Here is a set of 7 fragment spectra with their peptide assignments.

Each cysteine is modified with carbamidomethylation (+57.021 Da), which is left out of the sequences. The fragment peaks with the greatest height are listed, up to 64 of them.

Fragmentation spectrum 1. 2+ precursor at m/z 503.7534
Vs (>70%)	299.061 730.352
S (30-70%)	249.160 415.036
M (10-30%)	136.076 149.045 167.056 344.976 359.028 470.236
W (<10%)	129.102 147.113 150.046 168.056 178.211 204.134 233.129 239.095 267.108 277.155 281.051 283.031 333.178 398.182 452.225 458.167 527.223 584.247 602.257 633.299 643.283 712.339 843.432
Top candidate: YLPYHEGK (99%)
Precursor mass error: +0.3 ppm
Identified fragments:
  730.352 y6
  249.160 a2
  136.076 immonium Y
  470.236 y4
  633.299 y5
  712.339 y6-18
  527.223 internal PYHE
  398.182 internal PYH
  277.155 b2
  584.247 internal PYHEG
  204.134 y2
  333.178 y3
  129.102 y1-18
  843.432 y7
  147.113 y1
  452.225 y4-18

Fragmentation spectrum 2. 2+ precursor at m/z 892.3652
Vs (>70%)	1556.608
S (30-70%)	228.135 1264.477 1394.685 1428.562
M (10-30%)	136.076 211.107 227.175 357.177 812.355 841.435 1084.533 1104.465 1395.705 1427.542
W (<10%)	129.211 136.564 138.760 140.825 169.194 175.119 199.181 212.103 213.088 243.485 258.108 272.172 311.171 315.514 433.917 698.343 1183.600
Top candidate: VQEYCYENMNFMR (99%)
Precursor mass error: -0.3 ppm
Identified fragments:
  1556.608 y11
  228.135 b2
  1264.477 y9
  1427.542 y10
  136.076 immonium Y
  1104.465 y8
  357.177 b3
  812.355 y6
  211.107 b2-17
  175.119 y1
  258.108 internal QE

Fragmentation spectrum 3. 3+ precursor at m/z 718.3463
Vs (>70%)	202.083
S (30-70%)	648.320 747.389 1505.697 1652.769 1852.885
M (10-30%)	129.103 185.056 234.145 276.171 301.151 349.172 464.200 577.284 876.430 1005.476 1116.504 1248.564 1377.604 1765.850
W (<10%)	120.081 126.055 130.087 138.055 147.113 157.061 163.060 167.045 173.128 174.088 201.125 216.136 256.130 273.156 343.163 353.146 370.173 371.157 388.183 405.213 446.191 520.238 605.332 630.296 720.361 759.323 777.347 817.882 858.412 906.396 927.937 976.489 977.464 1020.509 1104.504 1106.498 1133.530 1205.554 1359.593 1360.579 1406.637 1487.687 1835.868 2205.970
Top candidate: SNVSIFKEDQEEVALDDSK (99%)
Precursor mass error: -0.0 ppm | Protein match: Nucleolar protein dao-5-like (LOC113504951, A0A7E5WR87) | Residues: 424-442 | Taxon: Trichoplusia ni
Identified fragments:
  202.083 b2
  648.320 y6
  1852.885 y16
  1652.769 y14
  747.389 y7
  577.284 y5
  464.200 y4
  1377.604 y12
  234.145 y2
  1248.564 y11
  876.430 y8
  1005.476 y9
  129.103 y1-18
  349.172 y3
  301.151 b3
  276.171 internal FK
  185.056 b2-17
  1765.850 y15
  1116.504 y10-17
  1133.530 y10
  1020.509 b9
  371.157 b4-17
  370.173 b4-18
  174.088 a2
  201.125 internal SI
  630.296 b11-18(2+)
  173.128 internal SI-28
  817.882 y14-18(2+)
  120.081 immonium F
  1360.579 y12-17
  388.183 b4
  147.113 y1
  1835.868 y16-17
  1359.593 y12-18
  446.191 y4-18
  273.156 a3
  520.238 internal FKED
  216.136 y2-18
  405.213 internal FKE
  130.087 y1-17
  1406.637 b12

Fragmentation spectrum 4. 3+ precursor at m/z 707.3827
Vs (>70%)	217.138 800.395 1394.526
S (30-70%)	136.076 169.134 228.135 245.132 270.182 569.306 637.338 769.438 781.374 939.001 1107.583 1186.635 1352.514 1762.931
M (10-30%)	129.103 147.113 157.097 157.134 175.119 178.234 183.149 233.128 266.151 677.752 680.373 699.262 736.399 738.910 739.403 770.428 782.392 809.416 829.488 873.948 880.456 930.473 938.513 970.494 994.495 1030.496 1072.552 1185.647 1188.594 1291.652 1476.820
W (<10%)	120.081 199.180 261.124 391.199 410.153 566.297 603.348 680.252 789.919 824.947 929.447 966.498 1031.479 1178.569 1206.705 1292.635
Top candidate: LMLNATPELRPDPHQFLK (90%)
Precursor mass error: +0.7 ppm | Protein match: SCY1-like protein 2 (LOC113500054, A0A7E5W7P2) | Residues: 304-321 | Taxon: Trichoplusia ni
Identified fragments:
  217.138 a2
  569.306 y9(2+)
  769.438 y6
  1762.931 y15
  245.132 b2
  938.513 y16(2+)
  129.103 y1-18
  738.910 y12(2+)
  147.113 y1
  1476.820 y12
  966.498 b9-17
  824.947 y14(2+)
  120.081 immonium F

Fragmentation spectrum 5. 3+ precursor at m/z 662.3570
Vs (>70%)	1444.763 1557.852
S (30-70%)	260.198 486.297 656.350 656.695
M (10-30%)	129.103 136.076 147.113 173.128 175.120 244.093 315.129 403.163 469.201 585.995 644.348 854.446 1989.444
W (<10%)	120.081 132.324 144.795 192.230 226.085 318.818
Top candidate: QDALLTESAALRTEPELK (90%)
Precursor mass error: +0.7 ppm | Protein match: Extended synaptotagmin-2-A isoform X1 (LOC113492714, A0A7E5VCV0) | Residues: 617-634 | Taxon: Trichoplusia ni
Identified fragments:
  1444.763 y13
  1557.852 y14
  656.350 precursor-18(3+)
  260.198 y2
  486.297 y4
  315.129 b3
  244.093 b2
  147.113 y1
  129.103 y1-18
  226.085 b2-18

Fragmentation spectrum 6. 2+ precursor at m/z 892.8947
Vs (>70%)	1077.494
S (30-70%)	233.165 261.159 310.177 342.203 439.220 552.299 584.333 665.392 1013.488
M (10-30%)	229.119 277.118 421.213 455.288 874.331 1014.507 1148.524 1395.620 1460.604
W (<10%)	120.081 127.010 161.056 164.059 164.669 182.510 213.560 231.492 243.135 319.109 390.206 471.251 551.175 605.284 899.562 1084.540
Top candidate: IFESCAPDLM[Oxidation]TNNEK (90%)
Precursor mass error: -0.5 ppm | Protein match: Aminoacyl tRNA synthase complex-interacting multifunctional protein 1 (LOC113497977, A0A7E5VZ77) | Residues: 252-266 | Taxon: Trichoplusia ni
Identified fragments:
  1077.494 y9
  1013.488 y9-64
  233.165 a2
  261.159 b2
  1148.524 y10
  605.284 y5
  120.081 immonium F
  319.109 internal SCA
  390.206 b3

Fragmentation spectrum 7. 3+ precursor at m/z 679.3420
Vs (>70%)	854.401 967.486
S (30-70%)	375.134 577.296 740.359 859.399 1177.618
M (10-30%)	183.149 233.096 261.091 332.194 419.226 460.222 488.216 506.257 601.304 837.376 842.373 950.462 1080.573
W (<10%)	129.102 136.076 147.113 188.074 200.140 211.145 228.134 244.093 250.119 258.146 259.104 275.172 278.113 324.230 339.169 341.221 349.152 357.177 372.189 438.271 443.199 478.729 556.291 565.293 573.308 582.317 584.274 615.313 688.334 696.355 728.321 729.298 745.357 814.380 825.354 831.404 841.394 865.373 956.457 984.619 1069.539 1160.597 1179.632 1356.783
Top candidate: MENILSGNPLLNYASSGQK (99%)
Precursor mass error: -0.1 ppm | Protein match: Protein CWC15 homolog (LOC113501460, A0A7E5WCG1) | Residues: 150-168 | Taxon: Trichoplusia ni
Identified fragments:
  854.401 y8
  967.486 y9
  859.399 b8
  577.296 y6
  740.359 y7
  1177.618 y11
  375.134 b3
  506.257 y5
  842.373 b8-17
  488.216 b4
  419.226 y4
  261.091 b2
  950.462 y9-17
  460.222 a4
  837.376 y8-17
  183.149 internal PL-28
  601.304 b5
  233.096 a2
  332.194 y3
  1080.573 y10
  228.134 internal NI
  259.104 internal SGN
  211.145 internal PL
  136.076 immonium Y
  956.457 b9
  200.140 internal NI-28
  1069.539 b10
  438.271 internal NPLL
  841.394 b8-18
  745.357 b7
  147.113 y1
  250.119 internal NY-28
  278.113 internal NY
  688.334 b6
  372.189 internal LSGN
  324.230 internal PLL
  244.093 internal EN
  258.146 y2-17
  275.172 y2
  357.177 internal ENI
  341.221 internal NIL
  129.102 y1-18
  573.308 a5
  831.404 a8
  1160.597 y11-17
  584.274 b5-17
  339.169 internal ENI-18
  349.152 internal NYA

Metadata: Organisms in this study: Spodoptera frugiperda and Trichoplusia ni. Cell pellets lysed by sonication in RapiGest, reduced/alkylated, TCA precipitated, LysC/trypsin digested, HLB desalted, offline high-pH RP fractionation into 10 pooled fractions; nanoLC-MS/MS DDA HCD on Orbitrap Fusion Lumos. Protease for the digest: trypsin. These are deconvoluted peaks, so an ion of higher charge, the precursor included, can appear at its 1+ m/z.